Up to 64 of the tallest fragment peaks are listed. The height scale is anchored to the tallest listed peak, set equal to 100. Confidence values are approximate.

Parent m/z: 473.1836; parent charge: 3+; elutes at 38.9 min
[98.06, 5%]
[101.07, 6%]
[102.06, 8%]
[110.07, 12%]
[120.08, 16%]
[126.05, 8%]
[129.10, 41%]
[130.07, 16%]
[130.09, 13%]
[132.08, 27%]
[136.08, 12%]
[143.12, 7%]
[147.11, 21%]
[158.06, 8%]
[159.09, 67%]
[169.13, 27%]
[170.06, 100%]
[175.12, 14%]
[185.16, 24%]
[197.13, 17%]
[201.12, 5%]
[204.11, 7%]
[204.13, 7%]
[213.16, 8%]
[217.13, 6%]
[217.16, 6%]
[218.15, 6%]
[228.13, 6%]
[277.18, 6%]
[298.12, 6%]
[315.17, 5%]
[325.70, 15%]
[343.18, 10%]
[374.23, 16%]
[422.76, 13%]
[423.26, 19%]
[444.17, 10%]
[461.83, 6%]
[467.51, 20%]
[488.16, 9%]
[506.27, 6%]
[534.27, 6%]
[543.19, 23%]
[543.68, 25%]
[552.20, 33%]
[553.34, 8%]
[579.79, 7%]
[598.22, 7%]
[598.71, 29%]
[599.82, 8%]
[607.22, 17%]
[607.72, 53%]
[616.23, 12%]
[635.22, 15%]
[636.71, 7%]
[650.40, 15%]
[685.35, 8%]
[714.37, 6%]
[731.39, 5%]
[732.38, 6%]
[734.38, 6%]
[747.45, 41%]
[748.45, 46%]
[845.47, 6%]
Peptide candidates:
1. WQSEAEDAMQGK + a calcium ion in place of two protons (+37.947 Da) (site open), highly likely
From protein: HECT domain E3 ubiquitin protein ligase 4 (Hectd4, E9Q2E4)
Taxon: Mus musculus
Observed mass: 1416.529 Da
Fragment annotation:
147.11: y(1)+
204.13: y(2)+
534.27: y(5)+
444.17: y(8)++
552.20: y(10)++
616.23: y(11)++
129.10: y(1)-H2O+
130.09: y(1)-NH3+
315.17: y(3)-NH3+
543.19: y(10)-H2O++
607.22: y(11)-H2O++
607.72: y(11)-NH3++
298.12: b(2)-NH3+
467.51: precursor-NH3+++
101.07: immonium Q
102.06: immonium E
159.09: immonium W

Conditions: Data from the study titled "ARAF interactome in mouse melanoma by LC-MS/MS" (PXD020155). The analysed material came from Mus musculus. Sample details: strain: NRAS-mutated mouse melanoma cells; material: cultured melanoma cells; medium: HAM F-12 with 10% fetal bovine serum; extract: anti-ARAF immunoprecipitation, on-bead tryptic digest. Protease: trypsin. Run on Q Exactive HF-X, fragmented with HCD.